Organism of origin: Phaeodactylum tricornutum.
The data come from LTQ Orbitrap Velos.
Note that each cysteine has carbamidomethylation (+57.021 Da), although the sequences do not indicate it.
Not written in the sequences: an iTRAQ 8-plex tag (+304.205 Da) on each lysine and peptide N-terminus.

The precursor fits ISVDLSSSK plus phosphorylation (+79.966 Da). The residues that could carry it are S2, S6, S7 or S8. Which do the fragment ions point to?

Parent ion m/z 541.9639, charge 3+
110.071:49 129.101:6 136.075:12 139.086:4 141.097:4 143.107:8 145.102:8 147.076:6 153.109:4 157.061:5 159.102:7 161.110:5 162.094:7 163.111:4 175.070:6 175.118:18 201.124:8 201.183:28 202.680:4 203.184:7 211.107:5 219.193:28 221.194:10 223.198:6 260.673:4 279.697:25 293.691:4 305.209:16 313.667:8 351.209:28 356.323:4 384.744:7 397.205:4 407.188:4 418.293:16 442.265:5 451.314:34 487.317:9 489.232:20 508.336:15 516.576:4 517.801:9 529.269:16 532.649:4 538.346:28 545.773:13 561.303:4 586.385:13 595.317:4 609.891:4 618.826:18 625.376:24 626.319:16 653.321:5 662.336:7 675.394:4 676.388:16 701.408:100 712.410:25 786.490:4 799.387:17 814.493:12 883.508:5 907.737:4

The position is S2, as in IS[+79.9663]VDLSSSK. Putting the modification on S2 matches y4 at 712.410 and b4 at 799.387; putting it on S6 does not. It is S2, and not S7, that fits y3 at 625.376, y4 at 712.410 and b4 at 799.387. y2 at 538.346, y3 at 625.376 and y4 at 712.410 can be explained by S2 but not by S8.

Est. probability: 0.99
Fragment assignments:
  260.673 y2-H2O 2+
  305.209 tag ion
  418.293 b1
  451.314 y1
  487.317 b2-H3PO4
  538.346 y2
  586.385 b3-H3PO4
  625.376 y3
  701.408 b4-H3PO4
  712.410 y4
  799.387 b4
  814.493 b5-H3PO4